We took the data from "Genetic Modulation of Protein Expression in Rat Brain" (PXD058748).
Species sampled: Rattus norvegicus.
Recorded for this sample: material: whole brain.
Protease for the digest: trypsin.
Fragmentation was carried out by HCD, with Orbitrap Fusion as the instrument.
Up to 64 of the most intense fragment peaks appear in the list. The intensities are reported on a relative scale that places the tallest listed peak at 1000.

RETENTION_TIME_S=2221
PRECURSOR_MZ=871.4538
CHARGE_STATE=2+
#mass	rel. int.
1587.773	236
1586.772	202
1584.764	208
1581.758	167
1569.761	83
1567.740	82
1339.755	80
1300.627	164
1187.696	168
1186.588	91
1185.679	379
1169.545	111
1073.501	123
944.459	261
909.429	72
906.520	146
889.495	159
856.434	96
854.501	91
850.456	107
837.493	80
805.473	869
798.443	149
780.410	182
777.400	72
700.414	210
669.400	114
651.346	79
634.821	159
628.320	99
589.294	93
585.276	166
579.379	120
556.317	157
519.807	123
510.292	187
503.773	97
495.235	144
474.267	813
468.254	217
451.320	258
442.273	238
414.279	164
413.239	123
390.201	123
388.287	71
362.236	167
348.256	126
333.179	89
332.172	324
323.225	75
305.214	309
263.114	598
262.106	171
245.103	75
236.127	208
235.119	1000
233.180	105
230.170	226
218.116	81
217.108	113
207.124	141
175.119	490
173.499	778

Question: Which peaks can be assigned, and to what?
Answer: 474.267: y4; 175.119: y1; 305.214: tag ion; 944.459: y8; 442.273: b1; 414.279: a1; 1300.627: y11; 634.821: b8++; 556.317: b2; 798.443: b4; 1073.501: y9; 669.400: b3; 503.773: b6++; 589.294: y5; 1186.588: y10

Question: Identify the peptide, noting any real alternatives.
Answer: [TMTpro]-HNLEHAFDVAER
Confidence: 0.99